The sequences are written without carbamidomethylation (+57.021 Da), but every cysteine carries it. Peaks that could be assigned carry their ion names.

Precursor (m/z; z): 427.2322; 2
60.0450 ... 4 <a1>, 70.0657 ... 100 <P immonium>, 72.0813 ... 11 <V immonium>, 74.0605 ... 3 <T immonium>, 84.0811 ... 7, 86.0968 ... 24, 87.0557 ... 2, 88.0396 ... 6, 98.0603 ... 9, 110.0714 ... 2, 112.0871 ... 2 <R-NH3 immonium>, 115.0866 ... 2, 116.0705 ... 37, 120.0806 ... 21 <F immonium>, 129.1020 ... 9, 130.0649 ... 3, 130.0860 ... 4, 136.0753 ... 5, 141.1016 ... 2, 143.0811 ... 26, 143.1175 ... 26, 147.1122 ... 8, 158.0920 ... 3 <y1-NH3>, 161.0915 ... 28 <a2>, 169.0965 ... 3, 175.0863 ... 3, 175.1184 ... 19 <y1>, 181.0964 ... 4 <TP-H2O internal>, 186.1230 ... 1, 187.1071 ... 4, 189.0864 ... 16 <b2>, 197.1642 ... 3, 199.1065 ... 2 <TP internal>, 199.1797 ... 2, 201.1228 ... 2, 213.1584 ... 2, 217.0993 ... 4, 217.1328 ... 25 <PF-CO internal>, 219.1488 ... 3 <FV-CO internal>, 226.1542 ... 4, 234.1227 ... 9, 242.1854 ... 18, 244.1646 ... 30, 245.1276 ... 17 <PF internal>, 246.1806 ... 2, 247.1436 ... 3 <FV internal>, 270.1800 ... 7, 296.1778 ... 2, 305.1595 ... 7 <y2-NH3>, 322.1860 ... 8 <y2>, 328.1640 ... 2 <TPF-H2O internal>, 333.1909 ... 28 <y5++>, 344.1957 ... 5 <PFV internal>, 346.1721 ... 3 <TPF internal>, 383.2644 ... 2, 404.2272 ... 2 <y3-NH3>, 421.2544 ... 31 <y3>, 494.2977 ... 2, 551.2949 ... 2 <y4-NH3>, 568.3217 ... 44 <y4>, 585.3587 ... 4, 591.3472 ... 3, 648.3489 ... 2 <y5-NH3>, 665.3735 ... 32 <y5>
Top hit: STPFVFR
Match probability: 99%
Mods: none | Theoretical neutral mass: 852.4494 Da | Mass error: +0.5 ppm | Bonds covered: 5 of 6 | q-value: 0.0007 | Neutral mass: 852.450 Da | Stretches of unproven order: S1-T2

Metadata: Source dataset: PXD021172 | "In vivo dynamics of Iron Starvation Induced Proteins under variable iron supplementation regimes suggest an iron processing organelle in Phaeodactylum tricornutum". Species of origin: Phaeodactylum tricornutum. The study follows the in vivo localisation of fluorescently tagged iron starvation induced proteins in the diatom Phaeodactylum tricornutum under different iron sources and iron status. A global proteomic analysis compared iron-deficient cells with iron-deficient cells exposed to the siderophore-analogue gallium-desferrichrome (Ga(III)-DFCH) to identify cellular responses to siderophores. Conditions of this sample: material: cells. Peptides were generated by digestion with trypsin. Instrument used: Q Exactive Plus.